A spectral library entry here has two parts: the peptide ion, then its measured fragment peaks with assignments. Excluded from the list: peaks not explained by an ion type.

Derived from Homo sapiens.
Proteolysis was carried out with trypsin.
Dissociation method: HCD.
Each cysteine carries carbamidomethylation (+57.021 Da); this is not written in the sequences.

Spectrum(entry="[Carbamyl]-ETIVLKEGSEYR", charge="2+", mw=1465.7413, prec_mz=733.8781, peak_mz=np.array([102.06, 136.08, 145.06, 173.06, 175.12, 185.17, 187.14, 213.16, 215.14, 242.19, 256.09, 274.10, 314.21, 321.16, 338.18, 359.19, 369.18, 387.19, 434.71, 468.24, 486.26, 491.25, 540.79, 597.33, 611.28, 647.85, 722.31, 740.32, 851.38, 868.42, 963.49, 981.50, 1080.57, 1193.66]), intensity=np.array([10, 11, 8, 50, 28, 11, 15, 10, 14, 9, 46, 100, 7, 3, 41, 16, 67, 76, 9, 2, 27, 6, 11, 3, 50, 7, 8, 62, 6, 90, 8, 96, 69, 10]), ion=["E immonium", "Y immonium", "a(1)", "b(1)", "y(1)", "int(IV-CO)", "int(TI-CO)", "int(IV)", "int(TI)", "int(LK)", "b(2)-H2O", "b(2)", "int(TIV)", "y(2)-NH3", "y(2)", "a(3)", "b(3)-H2O", "b(3)", "y(7)++", "b(4)-H2O", "b(4)", "y(8)++", "y(9)++", "y(10)++", "y(5)", "y(11)++", "y(6)-H2O", "y(6)", "y(7)-NH3", "y(7)", "y(8)-H2O", "y(8)", "y(9)", "y(10)"])
Conf.: 99%

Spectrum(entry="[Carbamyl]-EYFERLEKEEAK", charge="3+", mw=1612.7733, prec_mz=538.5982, peak_mz=np.array([120.08, 129.10, 130.09, 136.08, 145.06, 147.11, 173.06, 200.14, 201.12, 218.15, 240.13, 258.15, 329.18, 336.12, 347.19, 501.78, 566.31, 631.33, 639.84, 721.36, 846.46]), intensity=np.array([59, 100, 37, 93, 52, 50, 62, 12, 6, 40, 5, 6, 12, 5, 12, 6, 19, 6, 37, 29, 4]), ion=["F immonium", "y(1)-H2O", "y(1)-NH3", "Y immonium", "a(1)", "y(1)", "b(1)", "y(2)-H2O", "y(2)-NH3", "y(2)", "int(EK-H2O)", "int(EK)", "y(3)-H2O", "b(2)", "y(3)", "y(8)++", "y(9)++", "y(10)-NH3++", "y(10)++", "y(11)++", "y(7)"])
Conf.: 99%